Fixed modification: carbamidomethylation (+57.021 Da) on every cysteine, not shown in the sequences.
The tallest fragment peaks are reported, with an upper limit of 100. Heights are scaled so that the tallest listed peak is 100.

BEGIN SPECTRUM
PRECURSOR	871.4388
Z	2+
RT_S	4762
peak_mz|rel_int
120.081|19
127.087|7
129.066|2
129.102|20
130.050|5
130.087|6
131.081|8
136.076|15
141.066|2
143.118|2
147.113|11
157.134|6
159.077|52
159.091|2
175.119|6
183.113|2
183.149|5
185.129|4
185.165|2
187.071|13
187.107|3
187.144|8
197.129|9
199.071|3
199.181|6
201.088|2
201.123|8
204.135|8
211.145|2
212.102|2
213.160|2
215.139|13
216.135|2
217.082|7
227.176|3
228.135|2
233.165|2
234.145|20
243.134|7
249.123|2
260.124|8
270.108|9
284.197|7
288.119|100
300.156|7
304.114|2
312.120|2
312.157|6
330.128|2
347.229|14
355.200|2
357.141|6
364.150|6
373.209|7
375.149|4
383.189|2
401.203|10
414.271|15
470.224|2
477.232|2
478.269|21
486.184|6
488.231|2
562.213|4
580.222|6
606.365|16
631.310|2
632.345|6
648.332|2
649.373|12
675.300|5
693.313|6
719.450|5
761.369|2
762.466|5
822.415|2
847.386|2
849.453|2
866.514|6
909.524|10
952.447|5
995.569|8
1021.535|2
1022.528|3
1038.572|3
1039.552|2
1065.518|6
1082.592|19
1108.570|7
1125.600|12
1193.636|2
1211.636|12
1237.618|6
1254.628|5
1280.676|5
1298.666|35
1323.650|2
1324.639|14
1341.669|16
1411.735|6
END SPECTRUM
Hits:
#1 TGEISESEFIK[Carbamyl]MLSK (high)
Mods: carbamylation on K11 | Error: +1.5 ppm | Explained intensity: 60% | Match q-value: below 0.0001 | Residues the ladder does not order: T1-G2, F9-I10
Peaks accounted for: 120.081 Imm-F; 129.102 y1-H2O; 130.087 y1-NH3; 131.081 a2; 141.066 b2-H2O; 147.113 y1; 159.077 b2; 183.113 int(IS-H2O); 187.071 int(GE); 199.071 int(SE-H2O); 201.123 int(IS); 215.139 int(EI-CO); 216.135 y2-H2O; 217.082 int(SE); 234.145 y2; 243.134 int(EI); 260.124 a3; 270.108 b3-H2O; 288.119 b3; 300.156 int(GEI); 304.114 int(SES); 347.229 y3; 364.150 int(SEF); 373.209 a4; 383.189 b4-H2O; 401.203 b4; 470.224 b5-H2O; 477.232 int(SEFI); 478.269 y4; 488.231 b5; 632.345 y5-NH3; 649.373 y5; 909.524 y7; 1021.535 y8-NH3; 1038.572 y8; 1108.570 y9-NH3; 1125.600 y9; 1237.618 y10-NH3; 1254.628 y10; 1323.650 y11-H2O; 1324.639 y11-NH3; 1341.669 y11

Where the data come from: In terms of species, the sample is from Dreissena polymorpha. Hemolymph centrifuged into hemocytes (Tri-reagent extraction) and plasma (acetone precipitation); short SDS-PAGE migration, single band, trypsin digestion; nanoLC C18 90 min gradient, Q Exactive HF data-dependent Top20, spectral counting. Protease for the digest: trypsin. Analysis was carried out on Q Exactive HF.